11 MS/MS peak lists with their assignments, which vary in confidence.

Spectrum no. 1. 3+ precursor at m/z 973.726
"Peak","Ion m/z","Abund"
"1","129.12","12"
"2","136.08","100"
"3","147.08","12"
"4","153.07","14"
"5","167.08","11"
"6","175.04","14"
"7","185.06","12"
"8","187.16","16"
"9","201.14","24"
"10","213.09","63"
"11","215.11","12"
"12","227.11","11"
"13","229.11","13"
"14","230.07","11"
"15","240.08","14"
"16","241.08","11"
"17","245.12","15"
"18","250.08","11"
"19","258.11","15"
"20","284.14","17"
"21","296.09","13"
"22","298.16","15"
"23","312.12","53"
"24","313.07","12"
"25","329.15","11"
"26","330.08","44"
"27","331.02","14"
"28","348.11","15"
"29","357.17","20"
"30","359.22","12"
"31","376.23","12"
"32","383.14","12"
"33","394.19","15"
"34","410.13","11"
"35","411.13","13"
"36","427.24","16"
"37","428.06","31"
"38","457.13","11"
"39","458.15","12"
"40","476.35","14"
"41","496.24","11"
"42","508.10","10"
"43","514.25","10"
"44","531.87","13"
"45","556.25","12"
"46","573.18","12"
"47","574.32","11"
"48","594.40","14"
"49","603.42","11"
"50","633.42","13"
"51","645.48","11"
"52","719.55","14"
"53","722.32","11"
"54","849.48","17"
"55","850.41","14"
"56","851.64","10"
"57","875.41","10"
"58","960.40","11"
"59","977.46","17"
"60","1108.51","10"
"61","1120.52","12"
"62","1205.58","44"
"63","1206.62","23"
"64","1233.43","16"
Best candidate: unassigned

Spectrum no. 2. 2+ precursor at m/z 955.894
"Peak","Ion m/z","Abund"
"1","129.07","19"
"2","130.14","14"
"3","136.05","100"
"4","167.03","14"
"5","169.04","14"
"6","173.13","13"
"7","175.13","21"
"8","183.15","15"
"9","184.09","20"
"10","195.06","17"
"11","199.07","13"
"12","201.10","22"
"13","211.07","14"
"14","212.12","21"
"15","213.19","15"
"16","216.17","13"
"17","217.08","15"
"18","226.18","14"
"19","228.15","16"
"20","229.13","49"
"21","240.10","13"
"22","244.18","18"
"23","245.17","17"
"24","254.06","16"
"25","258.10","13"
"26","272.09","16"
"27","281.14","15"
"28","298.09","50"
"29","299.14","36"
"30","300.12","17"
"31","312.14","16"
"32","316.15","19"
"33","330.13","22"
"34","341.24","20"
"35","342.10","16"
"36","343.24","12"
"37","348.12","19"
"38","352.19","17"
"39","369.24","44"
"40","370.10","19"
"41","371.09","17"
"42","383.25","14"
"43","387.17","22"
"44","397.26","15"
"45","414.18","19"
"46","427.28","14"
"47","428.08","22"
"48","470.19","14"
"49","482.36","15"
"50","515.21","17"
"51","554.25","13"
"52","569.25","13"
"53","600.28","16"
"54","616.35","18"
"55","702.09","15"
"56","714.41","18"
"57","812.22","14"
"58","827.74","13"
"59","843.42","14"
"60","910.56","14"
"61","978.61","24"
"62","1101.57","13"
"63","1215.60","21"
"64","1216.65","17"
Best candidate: NNSAIDSGINLTTDT(ph)S(ph)K
Estimated probability: 0.60
Runners-up: NNSAIDSGINLT(ph)TDTS(ph)K (confidence 0.15); NNSAIDSGINLTT(ph)DTS(ph)K (confidence 0.10)
Same sequence; the site is what is uncertain.
Identified fragments for the first candidate: b_3-H2O 298.09 | b_2 229.13 | b_4-H2O 369.24 | b_4 387.17 | a_2 201.10 | b_2-NH3 212.12 | b_3 316.15 | y_1-H2O 129.07 | y_6-H3PO4 714.41 | y_3-H3PO4 397.26 | b_5-H2O 482.36 | b_2-H2O 211.07 | y_6 812.22 | y_2-H3PO4 216.17

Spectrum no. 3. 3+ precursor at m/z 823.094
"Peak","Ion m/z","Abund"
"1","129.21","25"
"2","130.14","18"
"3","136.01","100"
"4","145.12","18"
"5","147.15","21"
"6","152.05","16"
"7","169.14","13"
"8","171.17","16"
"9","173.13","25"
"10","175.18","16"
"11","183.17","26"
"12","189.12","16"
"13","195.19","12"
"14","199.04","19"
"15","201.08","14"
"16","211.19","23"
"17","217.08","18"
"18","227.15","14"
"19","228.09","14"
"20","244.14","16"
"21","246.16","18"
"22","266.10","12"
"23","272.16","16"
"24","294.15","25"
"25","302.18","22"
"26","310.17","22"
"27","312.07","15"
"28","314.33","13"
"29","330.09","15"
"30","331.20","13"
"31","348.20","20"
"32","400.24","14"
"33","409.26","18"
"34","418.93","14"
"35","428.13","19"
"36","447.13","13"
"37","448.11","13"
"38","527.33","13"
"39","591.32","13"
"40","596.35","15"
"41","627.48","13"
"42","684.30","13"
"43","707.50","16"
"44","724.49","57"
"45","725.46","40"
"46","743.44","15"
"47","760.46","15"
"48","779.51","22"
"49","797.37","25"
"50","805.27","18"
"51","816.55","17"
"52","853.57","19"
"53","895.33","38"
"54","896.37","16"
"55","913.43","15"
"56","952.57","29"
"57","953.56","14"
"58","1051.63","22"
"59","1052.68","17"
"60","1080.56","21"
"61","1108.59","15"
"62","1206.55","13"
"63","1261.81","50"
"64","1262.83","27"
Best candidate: RSSS(ph)GEAGTPPVPIVVEPARPGVK
Estimated probability: 0.65
Runners-up: RSS(ph)SGEAGTPPVPIVVEPARPGVK (confidence 0.20); RSSSGEAGT(ph)PPVPIVVEPARPGVK (confidence 0.05); RS(ph)SSGEAGTPPVPIVVEPARPGVK (confidence 0.05)
Same sequence; the site is what is uncertain.
Identified fragments for the first candidate: y_7 724.49 | y_12 1261.81 | b_9-H2O 895.33 | y_9 952.57 | y_12 isotope 1262.83 | a_1 or y_1-H2O 129.21 | y_10 1051.63 | y_1 147.15 | y_8 853.57 | y_2 246.16 | y_10 isotope 1052.68 | b_2 244.14 | y_7-NH3 707.50 | b_9 913.43 | b_12-H3PO4 1108.59 | y_9 isotope 953.56 | b_2-NH3 227.15 | y_4 or b_4-H3PO4 400.24 | y_6 627.48 | b_12 1206.55 | b_6 684.30 | y_6++ 314.33

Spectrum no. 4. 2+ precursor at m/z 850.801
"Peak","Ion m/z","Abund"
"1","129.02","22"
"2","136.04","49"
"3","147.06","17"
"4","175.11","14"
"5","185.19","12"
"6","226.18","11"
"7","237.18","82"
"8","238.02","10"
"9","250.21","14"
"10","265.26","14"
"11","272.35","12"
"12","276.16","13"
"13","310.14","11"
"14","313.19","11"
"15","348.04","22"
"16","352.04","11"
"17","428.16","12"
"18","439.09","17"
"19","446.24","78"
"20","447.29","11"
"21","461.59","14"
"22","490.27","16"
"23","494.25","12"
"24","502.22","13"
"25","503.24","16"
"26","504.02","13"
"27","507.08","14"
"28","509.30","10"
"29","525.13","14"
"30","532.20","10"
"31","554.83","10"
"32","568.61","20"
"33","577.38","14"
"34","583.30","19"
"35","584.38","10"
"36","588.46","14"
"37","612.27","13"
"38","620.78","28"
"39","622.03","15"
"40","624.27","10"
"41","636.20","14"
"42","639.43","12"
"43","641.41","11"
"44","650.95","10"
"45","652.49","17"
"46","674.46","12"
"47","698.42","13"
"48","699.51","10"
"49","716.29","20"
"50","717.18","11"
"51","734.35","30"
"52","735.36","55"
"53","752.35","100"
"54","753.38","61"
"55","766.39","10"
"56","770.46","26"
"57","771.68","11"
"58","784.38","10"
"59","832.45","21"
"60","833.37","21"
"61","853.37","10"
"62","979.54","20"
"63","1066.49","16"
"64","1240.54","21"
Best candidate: TYSSSGS(ph)S(ph)GGSHPSSR
Estimated probability: 0.30
Runners-up: TYSSSGS(ph)SGGS(ph)HPSSR (confidence 0.10); TYSSS(ph)GSS(ph)GGSHPSSR (confidence 0.10); TYSS(ph)SGSS(ph)GGSHPSSR (confidence 0.10)
Same sequence; the site is what is uncertain.
Identified fragments for the first candidate: a_2 237.18 | y_4 446.24 | Y immonium 136.04 | y_5 or b_6 583.30 | b_4 439.09 | y_1 175.11 | b_2 265.26 | y_11++ 588.46 | y_4-H2O 428.16 | b_3 352.04 | y_4 isotope 447.29 | y_9-H3PO4 853.37 | y_8-H2O 766.39 | y_8 784.38

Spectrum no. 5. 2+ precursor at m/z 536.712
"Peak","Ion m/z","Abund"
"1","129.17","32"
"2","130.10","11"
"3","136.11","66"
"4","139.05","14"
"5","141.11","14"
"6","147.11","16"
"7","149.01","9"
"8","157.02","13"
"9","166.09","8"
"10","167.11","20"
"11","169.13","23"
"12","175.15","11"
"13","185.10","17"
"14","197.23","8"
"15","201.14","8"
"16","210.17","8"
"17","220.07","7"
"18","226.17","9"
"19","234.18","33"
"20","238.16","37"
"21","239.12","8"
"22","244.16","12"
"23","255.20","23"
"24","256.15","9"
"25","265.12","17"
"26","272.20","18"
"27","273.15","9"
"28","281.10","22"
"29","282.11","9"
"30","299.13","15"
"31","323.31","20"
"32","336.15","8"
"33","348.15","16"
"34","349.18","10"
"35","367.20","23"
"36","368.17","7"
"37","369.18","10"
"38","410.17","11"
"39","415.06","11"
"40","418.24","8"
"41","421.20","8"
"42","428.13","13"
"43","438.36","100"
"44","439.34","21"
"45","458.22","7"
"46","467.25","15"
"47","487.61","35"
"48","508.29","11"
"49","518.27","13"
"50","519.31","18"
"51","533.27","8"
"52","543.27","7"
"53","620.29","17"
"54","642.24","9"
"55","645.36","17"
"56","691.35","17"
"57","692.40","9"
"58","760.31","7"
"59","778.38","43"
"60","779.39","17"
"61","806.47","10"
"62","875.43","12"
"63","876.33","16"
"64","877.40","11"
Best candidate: VPSASDS(ph)DSK
Estimated probability: 0.65
Runners-up: VPSAS(ph)DSDSK (confidence 0.25); VPS(ph)ASDSDSK (confidence 0.10)
Same sequence; the site is what is uncertain.
Identified fragments for the first candidate: y_9-H3PO4++ 438.36 | y_8-H3PO4 778.38 | parent-H3PO4++ 487.61 | y_2 234.18 | y_1-H2O 129.17 | a_2 169.13 | y_8-H3PO4 isotope 779.39 | y_6-H3PO4 620.29 | y_7-H3PO4 691.35 | y_8 876.33 | y_1 147.11 | y_9-H3PO4 875.43 | y_8 isotope 877.40 | y_7-H3PO4 isotope 692.40 | b_2 197.23 | y_4-H3PO4 418.24 | y_5-H3PO4 533.27

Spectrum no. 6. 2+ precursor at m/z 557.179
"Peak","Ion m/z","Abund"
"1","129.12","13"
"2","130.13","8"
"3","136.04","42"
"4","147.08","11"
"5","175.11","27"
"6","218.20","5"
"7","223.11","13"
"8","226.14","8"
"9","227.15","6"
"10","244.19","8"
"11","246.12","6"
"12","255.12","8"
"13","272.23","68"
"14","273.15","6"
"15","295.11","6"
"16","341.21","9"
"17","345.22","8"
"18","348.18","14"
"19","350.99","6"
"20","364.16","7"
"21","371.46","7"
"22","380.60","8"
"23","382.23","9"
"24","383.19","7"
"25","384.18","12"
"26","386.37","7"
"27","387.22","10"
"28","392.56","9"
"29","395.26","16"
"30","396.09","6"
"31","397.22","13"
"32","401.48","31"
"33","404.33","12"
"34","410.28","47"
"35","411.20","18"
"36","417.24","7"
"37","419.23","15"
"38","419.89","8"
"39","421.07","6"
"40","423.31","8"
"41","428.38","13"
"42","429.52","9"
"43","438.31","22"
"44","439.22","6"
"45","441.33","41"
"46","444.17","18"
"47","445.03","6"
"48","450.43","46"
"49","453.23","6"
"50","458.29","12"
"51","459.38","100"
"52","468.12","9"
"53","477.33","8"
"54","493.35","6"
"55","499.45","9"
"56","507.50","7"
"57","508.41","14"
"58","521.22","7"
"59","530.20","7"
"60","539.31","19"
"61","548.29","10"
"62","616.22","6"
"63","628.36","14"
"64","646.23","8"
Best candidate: no reliable match

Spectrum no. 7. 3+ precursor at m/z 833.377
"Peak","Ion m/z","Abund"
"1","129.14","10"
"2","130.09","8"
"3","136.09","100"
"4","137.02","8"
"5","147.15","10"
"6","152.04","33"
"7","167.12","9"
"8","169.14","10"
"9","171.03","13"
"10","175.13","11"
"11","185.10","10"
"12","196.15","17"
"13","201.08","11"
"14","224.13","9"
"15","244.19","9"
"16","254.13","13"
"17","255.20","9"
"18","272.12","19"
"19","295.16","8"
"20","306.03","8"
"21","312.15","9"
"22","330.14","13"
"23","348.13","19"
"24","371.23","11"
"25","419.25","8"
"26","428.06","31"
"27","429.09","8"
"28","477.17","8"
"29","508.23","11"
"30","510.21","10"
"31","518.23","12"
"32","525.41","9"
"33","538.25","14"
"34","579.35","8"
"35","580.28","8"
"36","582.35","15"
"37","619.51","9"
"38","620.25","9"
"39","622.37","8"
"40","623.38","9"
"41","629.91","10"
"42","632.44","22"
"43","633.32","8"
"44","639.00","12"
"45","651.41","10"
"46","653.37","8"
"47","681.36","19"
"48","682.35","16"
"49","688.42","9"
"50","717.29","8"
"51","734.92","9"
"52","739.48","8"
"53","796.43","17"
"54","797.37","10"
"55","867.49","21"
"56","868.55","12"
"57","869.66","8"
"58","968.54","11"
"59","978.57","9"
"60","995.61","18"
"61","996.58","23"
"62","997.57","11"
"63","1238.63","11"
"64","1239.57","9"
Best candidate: none found

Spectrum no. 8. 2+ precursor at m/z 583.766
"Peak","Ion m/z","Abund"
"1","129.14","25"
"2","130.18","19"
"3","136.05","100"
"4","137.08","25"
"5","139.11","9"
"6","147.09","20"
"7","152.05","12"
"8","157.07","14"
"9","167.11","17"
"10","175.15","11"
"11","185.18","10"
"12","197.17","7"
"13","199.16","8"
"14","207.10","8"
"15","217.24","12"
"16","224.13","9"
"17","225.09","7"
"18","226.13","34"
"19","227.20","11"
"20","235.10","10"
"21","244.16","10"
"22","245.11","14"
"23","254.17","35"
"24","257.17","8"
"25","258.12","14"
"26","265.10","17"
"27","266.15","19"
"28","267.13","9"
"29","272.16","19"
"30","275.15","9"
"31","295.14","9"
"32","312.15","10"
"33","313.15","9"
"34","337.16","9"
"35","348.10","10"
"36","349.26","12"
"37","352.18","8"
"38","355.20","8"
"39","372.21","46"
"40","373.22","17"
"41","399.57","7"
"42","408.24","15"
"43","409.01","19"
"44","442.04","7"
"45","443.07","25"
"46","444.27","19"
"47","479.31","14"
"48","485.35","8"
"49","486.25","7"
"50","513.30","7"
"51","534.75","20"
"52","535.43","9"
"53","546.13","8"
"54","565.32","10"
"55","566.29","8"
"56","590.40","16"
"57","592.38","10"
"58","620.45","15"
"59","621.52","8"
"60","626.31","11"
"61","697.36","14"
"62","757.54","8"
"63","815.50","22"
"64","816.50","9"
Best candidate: S(ph)PSPQFAPQK
Estimated probability: 0.75
Runners-up: SPS(ph)PQFAPQK (confidence 0.20)
Same sequence; the site is what is uncertain.
Identified fragments for the first candidate: y_3 372.21 | b_3-H3PO4 254.17 | y_1-H2O 129.14 | y_7 815.50 | parent-H3PO4++ 534.75 | y_1 147.09 | b_2-H3PO4 167.11 | b_2 265.10 | y_3 isotope 373.22 | y_5 590.40 | y_7++ 408.24 | b_7-H3PO4 697.36 | b_5-H3PO4 479.31 | y_2-NH3 258.12 | b_6-H3PO4 626.31 | y_2 275.15 | y_7 isotope 816.50 | b_3 352.18 | y_3-NH3 355.20 | y_2-H2O 257.17

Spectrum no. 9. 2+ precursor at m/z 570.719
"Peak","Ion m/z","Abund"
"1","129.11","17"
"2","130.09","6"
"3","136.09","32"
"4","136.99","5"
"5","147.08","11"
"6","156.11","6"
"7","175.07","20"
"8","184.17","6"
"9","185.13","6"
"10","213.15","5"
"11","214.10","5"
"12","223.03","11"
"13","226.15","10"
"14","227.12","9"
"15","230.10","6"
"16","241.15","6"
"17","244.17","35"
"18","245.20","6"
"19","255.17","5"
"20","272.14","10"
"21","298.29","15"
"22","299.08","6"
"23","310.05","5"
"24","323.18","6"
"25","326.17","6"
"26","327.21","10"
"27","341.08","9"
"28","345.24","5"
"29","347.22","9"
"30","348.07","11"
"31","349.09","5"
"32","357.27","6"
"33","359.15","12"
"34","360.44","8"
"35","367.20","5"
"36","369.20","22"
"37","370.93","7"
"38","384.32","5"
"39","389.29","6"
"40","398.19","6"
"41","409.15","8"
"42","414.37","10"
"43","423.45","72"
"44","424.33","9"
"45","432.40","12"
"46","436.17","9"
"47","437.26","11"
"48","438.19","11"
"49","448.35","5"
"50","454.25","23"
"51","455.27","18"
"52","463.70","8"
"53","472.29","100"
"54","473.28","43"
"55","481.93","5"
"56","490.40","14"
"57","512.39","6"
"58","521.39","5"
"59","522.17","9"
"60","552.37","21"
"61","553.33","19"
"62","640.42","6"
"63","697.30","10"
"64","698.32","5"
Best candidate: GGSGSGSDS(ph)PPR
Estimated probability: 0.90
Runners-up: GGSGSGS(ph)DSPPR (confidence 0.05)
Same sequence; the site is what is uncertain.
Identified fragments for the first candidate: b_7-H2O 472.29 | b_7-H2O isotope 473.28 | y_3 369.20 | y_1 175.07 | y_2 272.14 | y_7-H3PO4 697.30 | b_3-H2O 184.17 | b_4-H2O 241.15 | y_6-H3PO4 640.42 | y_2-NH3 255.17 | y_7-H3PO4 isotope 698.32

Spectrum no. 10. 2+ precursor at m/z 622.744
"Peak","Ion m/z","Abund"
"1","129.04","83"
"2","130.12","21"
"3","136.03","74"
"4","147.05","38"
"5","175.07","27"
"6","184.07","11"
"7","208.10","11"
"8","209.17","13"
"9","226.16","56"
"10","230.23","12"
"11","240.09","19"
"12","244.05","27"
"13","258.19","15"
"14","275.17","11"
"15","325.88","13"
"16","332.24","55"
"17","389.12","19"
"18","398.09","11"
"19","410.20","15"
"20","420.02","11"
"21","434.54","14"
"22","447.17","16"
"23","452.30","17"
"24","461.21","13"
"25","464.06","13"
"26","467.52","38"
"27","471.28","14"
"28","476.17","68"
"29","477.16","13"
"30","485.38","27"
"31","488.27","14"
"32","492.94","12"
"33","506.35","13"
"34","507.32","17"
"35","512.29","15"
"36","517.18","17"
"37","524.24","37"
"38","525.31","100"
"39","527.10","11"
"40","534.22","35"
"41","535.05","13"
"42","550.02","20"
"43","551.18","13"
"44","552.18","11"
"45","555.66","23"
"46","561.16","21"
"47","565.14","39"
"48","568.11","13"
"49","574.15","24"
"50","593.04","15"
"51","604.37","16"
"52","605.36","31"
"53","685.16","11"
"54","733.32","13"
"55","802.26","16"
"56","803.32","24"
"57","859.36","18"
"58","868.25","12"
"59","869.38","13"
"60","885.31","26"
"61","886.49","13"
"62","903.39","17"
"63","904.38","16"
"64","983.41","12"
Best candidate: DKTS(ph)GDNDGQK
Estimated probability: 0.55
Runners-up: DKT(ph)SGDNDGQK (confidence 0.40)
Same sequence; the site is what is uncertain.
Identified fragments for the first candidate: y_1-H2O 129.04 | b_2-H2O 226.16 | y_3 332.24 | y_10++ 565.14 | y_1 147.05 | b_2 244.05 | y_5 561.16 | y_9-H3PO4 903.39 | y_4 447.17 | y_8-H3PO4 802.26 | b_4 512.29 | y_2-NH3 258.19 | b_5-H3PO4 471.28 | y_7 733.32 | y_2 275.17

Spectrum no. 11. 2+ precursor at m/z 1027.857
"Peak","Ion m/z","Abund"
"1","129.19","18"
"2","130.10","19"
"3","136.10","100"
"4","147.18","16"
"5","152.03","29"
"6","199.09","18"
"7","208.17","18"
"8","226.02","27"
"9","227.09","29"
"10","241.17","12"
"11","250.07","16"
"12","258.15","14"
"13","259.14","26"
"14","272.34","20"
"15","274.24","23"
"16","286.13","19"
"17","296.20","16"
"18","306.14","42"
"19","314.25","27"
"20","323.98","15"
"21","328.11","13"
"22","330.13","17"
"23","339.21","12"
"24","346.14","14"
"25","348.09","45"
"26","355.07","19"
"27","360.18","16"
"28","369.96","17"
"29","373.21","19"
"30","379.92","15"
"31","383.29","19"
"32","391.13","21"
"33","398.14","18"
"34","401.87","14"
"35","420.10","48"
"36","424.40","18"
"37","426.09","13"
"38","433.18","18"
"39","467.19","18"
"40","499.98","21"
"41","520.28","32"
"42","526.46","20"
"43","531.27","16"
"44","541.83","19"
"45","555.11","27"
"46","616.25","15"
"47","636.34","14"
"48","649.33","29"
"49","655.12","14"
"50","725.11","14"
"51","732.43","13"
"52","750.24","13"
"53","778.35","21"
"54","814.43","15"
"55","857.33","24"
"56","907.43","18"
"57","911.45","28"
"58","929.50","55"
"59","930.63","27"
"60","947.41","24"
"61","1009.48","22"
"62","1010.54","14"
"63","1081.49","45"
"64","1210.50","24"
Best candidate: unidentified

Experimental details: Organism of origin: Mus musculus. The spectra were recorded on Orbitrap Fusion Lumos. Fragment m/z values are accurate only to about 0.5.